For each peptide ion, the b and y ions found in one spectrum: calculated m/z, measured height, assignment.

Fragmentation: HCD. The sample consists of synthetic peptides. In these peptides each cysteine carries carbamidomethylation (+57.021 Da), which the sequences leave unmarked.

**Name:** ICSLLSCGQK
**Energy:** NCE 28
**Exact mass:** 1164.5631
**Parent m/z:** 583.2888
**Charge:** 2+
147.113, Intensität 0.03 (y1)
274.122, Intensität 0.39 (b2)
275.171, Intensität 0.01 (y2)
332.193, Intensität 0.05 (y3)
346.673, Intensität 0.01 (y6^2)
361.154, Intensität 0.15 (b3)
403.215, Intensität 0.01 (y7^2)
446.731, Intensität 0.01 (y8^2)
474.238, Intensität 0.08 (b4)
492.223, Intensität 0.08 (y4)
526.747, Intensität 0.22 (y9^2)
579.255, Intensität 0.34 (y5)
587.322, Intensität 0.02 (b5)
692.340, Intensität 0.31 (y6)
805.424, Intensität 0.18 (y7)
834.385, Intensität 0.01 (b7)
892.456, Intensität 1.00 (y8)
1019.465, Intensität 0.01 (b9)
1052.486, Intensität 0.22 (y9)
END

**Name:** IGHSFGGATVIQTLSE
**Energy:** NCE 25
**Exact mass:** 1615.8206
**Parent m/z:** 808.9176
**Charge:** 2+
148.060, Intensität 0.11 (y1)
235.092, Intensität 0.88 (y2)
308.172, Intensität 0.09 (b3)
348.177, Intensität 0.24 (y3)
395.204, Intensität 0.08 (b4)
414.704, Intensität 0.03 (b9^2)
449.224, Intensität 0.30 (y4)
464.238, Intensität 0.27 (b10^2)
520.780, Intensität 0.26 (b11^2)
542.272, Intensität 0.10 (b5)
577.283, Intensität 0.36 (y5)
584.809, Intensität 0.42 (b12^2)
599.294, Intensität 0.05 (b6)
635.333, Intensität 1.00 (b13^2)
656.315, Intensität 0.04 (b7)
690.367, Intensität 0.15 (y6)
691.875, Intensität 0.14 (b14^2)
727.352, Intensität 0.17 (b8)
735.391, Intensität 0.22 (b15^2)
789.435, Intensität 0.01 (y7)
828.400, Intensität 0.16 (b9)
890.483, Intensität 0.01 (y8)
927.468, Intensität 0.49 (b10)
1040.552, Intensität 0.59 (b11)
1075.563, Intensität 0.01 (y11)
1168.611, Intensität 0.33 (b12)
1222.631, Intensität 0.01 (y12)
1269.659, Intensität 0.14 (b13)
1382.743, Intensität 0.07 (b14)
END

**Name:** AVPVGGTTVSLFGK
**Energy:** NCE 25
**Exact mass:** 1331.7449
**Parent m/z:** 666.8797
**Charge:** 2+
147.113, Intensität 0.01 (y1)
171.113, Intensität 0.02 (b2)
204.134, Intensität 0.01 (y2)
268.166, Intensität 0.01 (b3)
351.203, Intensität 0.01 (y3)
367.234, Intensität 0.01 (b4)
424.255, Intensität 0.01 (b5)
464.287, Intensität 0.01 (y4)
533.301, Intensität 0.01 (y11^2)
551.319, Intensität 0.01 (y5)
581.827, Intensität 1.00 (y12^2)
582.325, Intensität 0.31 (b7)
631.361, Intensität 0.01 (y13^2)
650.387, Intensität 0.01 (y6)
751.435, Intensität 0.01 (y7)
852.483, Intensität 0.01 (y8)
909.504, Intensität 0.02 (y9)
966.525, Intensität 0.16 (y10)
1065.594, Intensität 0.03 (y11)
1129.625, Intensität 0.01 (b12)
1162.647, Intensität 0.06 (y12)
END

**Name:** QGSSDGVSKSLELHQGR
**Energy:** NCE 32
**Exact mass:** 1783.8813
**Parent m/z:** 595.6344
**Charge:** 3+
175.119, Intensität 0.08 (y1)
186.087, Intensität 0.18 (b2)
232.140, Intensität 0.23 (y2)
249.133, Intensität 0.36 (y4^2)
273.119, Intensität 0.07 (b3)
305.675, Intensität 0.30 (y5^2)
360.151, Intensität 0.03 (b4)
360.199, Intensität 0.62 (y3)
370.196, Intensität 0.13 (y6^2)
426.738, Intensität 0.09 (y7^2)
470.254, Intensität 0.32 (y8^2)
497.258, Intensität 0.95 (y4)
534.301, Intensität 0.26 (y9^2)
577.817, Intensität 0.88 (y10^2)
610.342, Intensität 0.63 (y5)
627.352, Intensität 0.10 (y11^2)
631.268, Intensität 0.02 (b7)
655.862, Intensität 1.00 (y12^2)
713.376, Intensität 0.51 (y13^2)
739.385, Intensität 0.70 (y6)
756.892, Intensität 0.38 (y14^2)
800.408, Intensität 0.43 (y15^2)
828.919, Intensität 0.46 (y16^2)
852.469, Intensität 0.30 (y7)
939.501, Intensität 0.65 (y8)
1067.596, Intensität 0.08 (y9)
1154.628, Intensität 0.11 (y10)
END

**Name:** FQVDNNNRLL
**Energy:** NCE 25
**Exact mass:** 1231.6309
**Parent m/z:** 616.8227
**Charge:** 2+
132.102, Intensität 0.02 (y1)
245.186, Intensität 0.05 (y2)
276.134, Intensität 1.00 (b2)
375.203, Intensität 0.17 (b3)
401.287, Intensität 0.04 (y3)
429.725, Intensität 0.01 (y7^2)
479.259, Intensität 0.03 (y8^2)
490.230, Intensität 0.05 (b4)
494.733, Intensität 0.12 (b8^2)
515.330, Intensität 0.06 (y4)
543.289, Intensität 0.10 (y9^2)
551.275, Intensität 0.16 (b9^2)
604.273, Intensität 0.01 (b5)
629.373, Intensität 0.07 (y5)
718.315, Intensität 0.01 (b6)
743.416, Intensität 0.13 (y6)
832.358, Intensität 0.01 (b7)
858.443, Intensität 0.45 (y7)
957.511, Intensität 0.91 (y8)
988.460, Intensität 0.04 (b8)
1085.570, Intensität 0.02 (y9)
1101.544, Intensität 0.01 (b9)
END

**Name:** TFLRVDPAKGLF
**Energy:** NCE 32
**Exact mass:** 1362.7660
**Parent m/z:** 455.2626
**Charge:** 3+
166.086, Intensität 0.52 (y1)
249.123, Intensität 0.28 (b2)
259.658, Intensität 0.04 (b4^2)
279.170, Intensität 0.14 (y2)
316.692, Intensität 0.17 (y6^2)
366.706, Intensität 0.02 (b6^2)
464.287, Intensität 0.40 (y4)
501.790, Intensität 0.09 (y9^2)
518.309, Intensität 0.09 (b4)
535.324, Intensität 0.44 (y5)
543.309, Intensität 0.07 (b10^2)
558.332, Intensität 1.00 (y10^2)
599.851, Intensität 0.02 (b11^2)
617.377, Intensität 0.02 (b5)
631.866, Intensität 0.32 (y11^2)
632.377, Intensität 0.96 (y6)
732.404, Intensität 0.29 (b6)
747.404, Intensität 0.02 (y7)
846.472, Intensität 0.02 (y8)
900.494, Intensität 0.06 (b8)
1002.573, Intensität 0.01 (y9)
END

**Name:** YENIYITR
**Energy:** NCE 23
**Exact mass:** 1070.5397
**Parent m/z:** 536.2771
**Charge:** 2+
175.119, Intensität 0.03 (y1)
276.167, Intensität 0.09 (y2)
293.113, Intensität 0.56 (b2)
389.251, Intensität 0.15 (y3)
390.224, Intensität 0.04 (y6^2)
407.156, Intensität 0.29 (b3)
454.745, Intensität 0.01 (y7^2)
520.240, Intensität 0.16 (b4)
552.314, Intensität 0.73 (y4)
665.398, Intensität 0.19 (y5)
683.304, Intensität 0.03 (b5)
779.441, Intensität 1.00 (y6)
796.388, Intensität 0.02 (b6)
908.484, Intensität 0.14 (y7)
END

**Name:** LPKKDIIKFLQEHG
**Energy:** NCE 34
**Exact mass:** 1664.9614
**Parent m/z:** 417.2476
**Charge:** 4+
211.144, Intensität 0.04 (b2)
213.098, Intensität 1.00 (y2)
234.171, Intensität 0.02 (b4^2)
270.181, Intensität 0.02 (b7^3)
291.684, Intensität 0.11 (b5^2)
292.145, Intensität 0.01 (y5^2)
339.239, Intensität 0.02 (b3)
342.141, Intensität 0.35 (y3)
348.226, Intensität 0.09 (b6^2)
365.680, Intensität 0.03 (y6^2)
429.727, Intensität 0.26 (y7^2)
467.334, Intensität 0.01 (b4)
470.199, Intensität 0.31 (y4)
485.949, Intensität 0.07 (y12^3)
518.300, Intensität 0.42 (y13^3)
542.350, Intensität 0.05 (b9^2)
542.811, Intensität 0.04 (y9^2)
582.361, Intensität 0.36 (b5)
583.283, Intensität 0.53 (y5)
600.325, Intensität 0.11 (y10^2)
664.372, Intensität 0.37 (y11^2)
695.445, Intensität 0.30 (b6)
727.443, Intensität 0.07 (b12^2)
728.420, Intensität 0.26 (y12^2)
730.352, Intensität 0.77 (y6)
808.529, Intensität 0.01 (b7)
858.447, Intensität 0.37 (y7)
971.531, Intensität 0.10 (y8)
1084.615, Intensität 0.04 (y9)
1199.642, Intensität 0.06 (y10)
1327.737, Intensität 0.01 (y11)
END

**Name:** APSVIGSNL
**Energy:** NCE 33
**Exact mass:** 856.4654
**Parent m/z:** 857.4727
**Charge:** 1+
132.102, Intensität 0.01 (y1)
169.097, Intensität 0.22 (b2)
246.145, Intensität 0.12 (y2)
256.129, Intensität 0.51 (b3)
333.177, Intensität 0.05 (y3)
355.198, Intensität 1.00 (b4)
390.198, Intensität 0.09 (y4)
468.282, Intensität 0.33 (b5)
503.282, Intensität 0.24 (y5)
525.303, Intensität 0.12 (b6)
602.351, Intensität 0.05 (y6)
612.335, Intensität 0.06 (b7)
726.378, Intensität 0.05 (b8)
786.436, Intensität 0.05 (y8)
END